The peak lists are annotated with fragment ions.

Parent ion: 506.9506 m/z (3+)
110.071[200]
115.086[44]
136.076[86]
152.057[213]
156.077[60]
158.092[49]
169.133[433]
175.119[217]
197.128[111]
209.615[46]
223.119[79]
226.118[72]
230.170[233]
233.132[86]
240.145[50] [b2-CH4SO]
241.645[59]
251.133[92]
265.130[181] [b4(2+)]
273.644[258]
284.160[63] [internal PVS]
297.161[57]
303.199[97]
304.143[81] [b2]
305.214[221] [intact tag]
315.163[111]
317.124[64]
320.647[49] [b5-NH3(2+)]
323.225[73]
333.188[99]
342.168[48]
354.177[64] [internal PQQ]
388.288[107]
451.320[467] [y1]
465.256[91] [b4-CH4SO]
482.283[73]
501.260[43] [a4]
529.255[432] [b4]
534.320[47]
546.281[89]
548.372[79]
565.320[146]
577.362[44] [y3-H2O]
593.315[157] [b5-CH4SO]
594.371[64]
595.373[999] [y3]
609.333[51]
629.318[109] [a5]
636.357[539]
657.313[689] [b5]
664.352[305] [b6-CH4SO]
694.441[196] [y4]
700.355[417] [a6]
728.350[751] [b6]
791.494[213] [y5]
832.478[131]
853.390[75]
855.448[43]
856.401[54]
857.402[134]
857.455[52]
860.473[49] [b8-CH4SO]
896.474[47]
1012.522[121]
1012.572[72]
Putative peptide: M[+15.9949]RPQQAPVSGK[+304.2071] [near certain]
Modified residues: oxidation on M1 and a TMTpro tag on K11
Elemental formula: C58[13C]7H112N18[15N]2O19S
Explained intensity: 54%
Cleavages seen: 7 of 10
Observed mass: 1517.830 Da
Order not shown by the fragments: M1-R2, P3-Q4, S9-G10

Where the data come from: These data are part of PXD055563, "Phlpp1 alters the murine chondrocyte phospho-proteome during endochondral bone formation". The sample was obtained from Mus musculus. Recorded for this sample: material: chondrocytes; extract: total protein (unenriched); fraction: 06. Proteins were subjected to digestion with trypsin. Which instrument? Orbitrap Fusion Lumos.